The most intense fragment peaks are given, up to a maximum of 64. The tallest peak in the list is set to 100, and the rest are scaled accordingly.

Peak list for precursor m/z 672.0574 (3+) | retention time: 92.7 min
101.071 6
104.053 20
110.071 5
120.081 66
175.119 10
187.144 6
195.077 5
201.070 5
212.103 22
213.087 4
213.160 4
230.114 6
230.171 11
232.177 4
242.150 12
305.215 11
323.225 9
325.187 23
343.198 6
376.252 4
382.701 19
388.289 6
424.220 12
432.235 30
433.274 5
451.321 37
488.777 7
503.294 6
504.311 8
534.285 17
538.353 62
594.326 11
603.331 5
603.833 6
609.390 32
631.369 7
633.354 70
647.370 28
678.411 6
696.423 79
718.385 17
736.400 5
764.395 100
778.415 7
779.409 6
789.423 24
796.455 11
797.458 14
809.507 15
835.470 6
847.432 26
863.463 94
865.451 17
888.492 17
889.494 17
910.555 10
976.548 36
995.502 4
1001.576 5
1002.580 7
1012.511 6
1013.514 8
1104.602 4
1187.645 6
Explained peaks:
451.321 y(1)
538.353 y(2)
609.390 y(3)
696.423 y(4)
809.507 y(5)
910.555 y(6)
433.274 b(2)
504.311 b(3)
633.354 b(4)
764.395 b(5)
863.463 b(6)
976.548 b(7)
1104.602 b(8)
678.411 y(4)-H2O
1187.645 b(9)-H2O
736.400 a(5)
835.470 a(6)
212.103 int. QT-H2O
213.160 int. VL
230.114 int. QT
242.150 int. LQ
325.187 int. LQT-H2O
343.198 int. LQT
101.071 imm(Q)
104.053 imm(M)
305.215 tag ion
Suggested sequence: (tmtpro)-GAAEMVLQTISASK(tmtpro)
Assignment confidence: very high
Modified residues: a TMTpro tag on the N-terminus and a TMTpro tag on K14
Formula: C75[13C]14H154N18[15N]4O27S
Theoretical neutral mass: 2013.1426 Da
Cleavages seen: 12 of 13
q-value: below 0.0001
From protein: Ryanodine receptor 2 (Ryr2, E9Q401)
Residues: 3734-3747
Neutral mass: 2013.150 Da
Probably mixed in: (tmtpro)-GGDLMSFLVASQTVQR, charge 3, m/z 671.70; its peaks: y(1) 175.119, y(4) 503.294, b(3) 534.285, b(4) 647.370, y(6) 718.385, b(5) 778.415, y(7) 789.423, y(8) 888.492, y(9) 1001.576, b(7) 1012.511

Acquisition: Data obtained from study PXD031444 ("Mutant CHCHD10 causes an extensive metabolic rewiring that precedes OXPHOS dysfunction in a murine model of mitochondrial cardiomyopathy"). Biological source: Mus musculus. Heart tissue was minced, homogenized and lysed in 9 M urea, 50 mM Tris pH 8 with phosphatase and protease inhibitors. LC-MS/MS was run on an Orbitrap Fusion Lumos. Experimental condition: material: heart. The proteins were cleaved with trypsin. Instrument used: Orbitrap Fusion Lumos. Fragmentation used: HCD.